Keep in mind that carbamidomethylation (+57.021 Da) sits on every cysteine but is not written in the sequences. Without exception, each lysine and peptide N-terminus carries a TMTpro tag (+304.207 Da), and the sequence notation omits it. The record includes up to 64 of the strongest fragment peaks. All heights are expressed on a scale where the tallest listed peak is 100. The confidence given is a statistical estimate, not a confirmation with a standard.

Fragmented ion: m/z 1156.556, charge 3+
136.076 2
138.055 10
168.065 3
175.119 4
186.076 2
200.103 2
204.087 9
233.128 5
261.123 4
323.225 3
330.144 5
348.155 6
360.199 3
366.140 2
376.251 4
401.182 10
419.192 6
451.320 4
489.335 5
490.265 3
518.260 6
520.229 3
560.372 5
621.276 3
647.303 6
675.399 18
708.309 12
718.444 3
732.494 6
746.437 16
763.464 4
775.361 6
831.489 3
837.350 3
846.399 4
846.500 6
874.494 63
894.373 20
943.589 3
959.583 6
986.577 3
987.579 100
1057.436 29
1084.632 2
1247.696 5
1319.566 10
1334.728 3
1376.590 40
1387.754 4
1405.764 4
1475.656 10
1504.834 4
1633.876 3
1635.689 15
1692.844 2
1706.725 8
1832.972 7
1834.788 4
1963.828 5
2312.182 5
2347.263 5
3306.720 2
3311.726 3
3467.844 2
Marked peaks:
ion	m/z
imm. Y	136.076
y1	175.119
AQ internal	200.103
PY-CO internal	233.128
PY internal	261.123
PYS-H2O internal	330.144
PYS internal	348.155
y3	360.199
b1	376.251
PYSA internal	419.192
b2	489.335
PYSAV internal	518.260
y4	520.229
b3	560.372
y5	621.276
PYSAVE internal	647.303
b4	675.399
y6	708.309
a5	718.444
b5	746.437
y7	837.350
a6	846.500
b6	874.494
y8	894.373
a7	959.583
b7	987.579
y9	1057.436
b8	1084.632
b9	1247.696
y11	1319.566
b10	1334.728
y12	1376.590
b11-H2O	1387.754
b11	1405.764
y13	1475.656
b12	1504.834
b13	1633.876
y14	1635.689
y15	1706.725
b15	1832.972
y16	1834.788
y17	1963.828
Ranking:
* ALADAQIPYSAVEQACVGYVYGESTCGQR | secure, 99%
Mods: only the fixed ones | Elemental formula: C143[13C]7H232N38[15N]2O50S2 | Calculated mass: 3466.6458 Da | Backbone bonds with an ion: 26 of 28 | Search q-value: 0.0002 | Protein: Sterol carrier protein 2 (Scp2, A6JYU0) | Protein's organism: Rattus norvegicus | Order not fixed by the main ion series: Y19-V20, G27-Q28

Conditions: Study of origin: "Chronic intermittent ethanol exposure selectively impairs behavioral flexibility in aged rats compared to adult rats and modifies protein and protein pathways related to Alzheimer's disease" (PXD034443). Material from Rattus norvegicus was analysed. Recorded for this sample: material: hippocampus; time: young adult (8 weeks old at start); tmt mix: ethanol gavage and water gavage rats; fraction: 21. Peptides were generated by digestion with trypsin. Acquisition was done on Q Exactive HF.